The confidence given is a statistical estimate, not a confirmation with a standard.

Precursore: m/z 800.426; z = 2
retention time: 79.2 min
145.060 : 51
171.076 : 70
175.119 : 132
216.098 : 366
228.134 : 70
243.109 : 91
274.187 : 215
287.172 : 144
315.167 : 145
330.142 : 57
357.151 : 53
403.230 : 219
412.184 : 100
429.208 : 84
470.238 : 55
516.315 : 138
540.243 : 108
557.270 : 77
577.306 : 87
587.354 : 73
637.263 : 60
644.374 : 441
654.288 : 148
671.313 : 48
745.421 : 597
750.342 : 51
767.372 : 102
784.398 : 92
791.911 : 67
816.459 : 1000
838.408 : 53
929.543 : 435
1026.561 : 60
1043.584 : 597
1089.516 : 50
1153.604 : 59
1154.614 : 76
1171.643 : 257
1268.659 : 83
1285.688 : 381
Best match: SGAVNQNLATGAIEVR (prob. 99%)
Chemical formula: C66H114N22O24 | Bond coverage: 14 of 15 | Protein match: Aspartate--tRNA(Asp/Asn) ligase (aspS, C0CUG9) | Residues: 89-104 | Stretches of unproven order: S1-G2
Identified fragments:
145.060 : 51 [b2]
171.076 : 70 [?]
175.119 : 132 [y1]
216.098 : 366 [b3]
228.134 : 70 [NL internal]
243.109 : 91 [NQ internal]
274.187 : 215 [y2]
287.172 : 144 [a4]
315.167 : 145 [b4]
330.142 : 57 [?]
357.151 : 53 [NQN internal]
403.230 : 219 [y3]
412.184 : 100 [b5-NH3]
429.208 : 84 [b5]
470.238 : 55 [NQNL internal]
516.315 : 138 [y4]
540.243 : 108 [b6-NH3]
557.270 : 77 [b6]
577.306 : 87 [?]
587.354 : 73 [y5]
637.263 : 60 [?]
644.374 : 441 [y6]
654.288 : 148 [b7-NH3]
671.313 : 48 [b7]
745.421 : 597 [y7]
750.342 : 51 [?]
767.372 : 102 [b8-NH3]
784.398 : 92 [b8]
791.911 : 67 [precursor-NH3^2]
816.459 : 1000 [y8]
838.408 : 53 [b9-NH3]
929.543 : 435 [y9]
1026.561 : 60 [y10-NH3]
1043.584 : 597 [y10]
1089.516 : 50 [?]
1153.604 : 59 [?]
1154.614 : 76 [y11-NH3]
1171.643 : 257 [y11]
1268.659 : 83 [y12-NH3]
1285.688 : 381 [y12]

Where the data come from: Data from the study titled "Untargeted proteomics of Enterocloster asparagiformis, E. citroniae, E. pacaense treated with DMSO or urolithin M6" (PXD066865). Sample details: material: cell lysate; treatment: vehicle (DMSO); time: 4 h. Protease for the digest: trypsin. Source instrument: Orbitrap Fusion.